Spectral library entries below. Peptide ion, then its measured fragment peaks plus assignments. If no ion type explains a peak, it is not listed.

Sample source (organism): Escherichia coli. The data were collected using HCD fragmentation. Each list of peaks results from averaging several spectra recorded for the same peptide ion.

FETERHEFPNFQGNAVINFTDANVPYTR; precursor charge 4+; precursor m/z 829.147
228.134 14 int(IN)
234.124 7 int(NF-CO)
249.123 5 a2
262.118 6 int(NF)
268.645 9 y4^2+
276.166 4 y2
439.231 7 y3
519.256 8 y4-NH3
536.283 100 y4
538.743 6 b8^2+
602.272 11 b15^3+
635.353 14 y5
644.290 7 b10^2+
749.394 23 y6
781.854 9 b12^2+
820.429 26 y7
867.385 18 b14^2+
894.392 6 b15-NH3^2+
902.906 44 b15^2+
918.435 4 y8-NH3
929.408 12 b7
935.458 32 y8
952.441 35 b16^2+
1008.984 13 b17^2+
1019.477 5 y9-NH3
1036.506 30 y9
1066.003 16 b18^2+
1076.479 28 b8
1183.572 9 y10
1280.592 5 y11-NH3
1297.615 12 y11
P(correct): 0.99

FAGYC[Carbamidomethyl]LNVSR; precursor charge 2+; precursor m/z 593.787
120.081 100 imm. F
133.043 12 imm. C(cam)
136.076 36 imm. Y
158.093 6 y1-NH3
175.119 40 y1
191.118 44 a2
201.104 8 b2-H2O
219.113 35 b2
262.153 9 y2
276.134 18 b3
374.694 6 y6^2+
456.227 6 y7^2+
475.264 16 y4
588.341 28 y5
748.377 50 y6
911.446 12 y7
968.449 61 y8
1039.498 15 y9
P(correct): 0.99

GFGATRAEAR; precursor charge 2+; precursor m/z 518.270
74.061 16 imm. T
84.045 6 imm. E-H2O
102.055 3 imm. E
112.088 9 imm. R-NH3
120.081 25 imm. F
158.093 6 y1-NH3
175.120 34 y1
177.103 51 a2
205.098 17 b2
229.132 6 y2-NH3
230.114 3 int(GAT)
246.156 100 y2
262.119 16 b3
387.716 4 y7^2+
446.235 9 y4
481.245 3 y9-NH3^2+
509.266 13 prec-H2O^2+
509.760 19 prec-NH3^2+
585.311 6 y5-NH3
590.308 4 b6
661.348 3 b7
686.360 15 y6-NH3
757.402 5 y7-NH3
762.392 14 a8
790.380 64 b8
814.418 28 y8-NH3
833.423 4 a9
861.420 8 b9
P(correct): 0.99

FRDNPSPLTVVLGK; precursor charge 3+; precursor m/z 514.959
120.081 39 imm. F
129.102 60 y1-H2O
130.086 14 y1-NH3
147.113 22 y1
186.123 7 y2-H2O
187.108 5 y2-NH3
204.134 13 y2
294.181 8 int(PLT-H2O)
300.192 7 y3-NH3
307.141 11 b5-NH3^2+
312.192 10 int(PLT)
315.653 7 b5^2+
317.218 15 y3
350.164 8 b6-H2O^2+
350.656 8 b6-NH3^2+
359.169 9 b6^2+
411.260 14 int(PLTV)
413.774 12 y8^2+
416.287 13 y4
419.204 4 b3
505.251 6 a4
510.330 14 int(PLTVV)
533.246 100 b4
616.404 22 y6
623.416 5 int(PLTVVL)
699.318 10 b6-H2O
729.489 10 y7
826.540 49 y8
P(correct): 0.99

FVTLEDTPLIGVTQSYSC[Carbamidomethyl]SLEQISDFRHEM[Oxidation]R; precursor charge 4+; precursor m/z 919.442
101.071 13 imm. Q
120.081 55 imm. F
136.076 20 imm. Y
175.120 11 y1
183.150 13 int(PL-CO)
187.144 24 int(TL-CO)
211.144 18 int(PL)
212.104 12 int(TQ-H2O)
215.139 22 int(TL)
219.150 74 a2
230.115 28 int(TQ)
247.144 45 b2
330.182 19 b3-H2O
348.192 27 b3
443.266 16 b4-H2O
788.381 20 b7-H2O
806.393 27 b7
832.396 15 y13^2+
891.431 19 y6
912.411 21 y14^2+
923.928 22 y15-CH4SO^2+
955.926 58 y15^2+
998.519 14 b9-H2O
1005.463 22 y16-CH4SO^2+
1016.532 28 b9
1037.460 61 y16^2+
1048.973 25 y17-CH4SO^2+
1049.480 38 y17-CH4SO^2+ isotope
1080.974 100 y17^2+
1113.002 16 y18-CH4SO^2+
1113.519 21 y18-CH4SO^2+ isotope
1136.501 19 y18-NH3^2+
1145.009 40 y18^2+
1163.530 21 y19-CH4SO^2+
1195.533 60 y19^2+
1241.571 19 y21-CH4SO^2+
1265.067 19 y21-NH3^2+
1273.575 50 y21^2+
P(correct): 0.99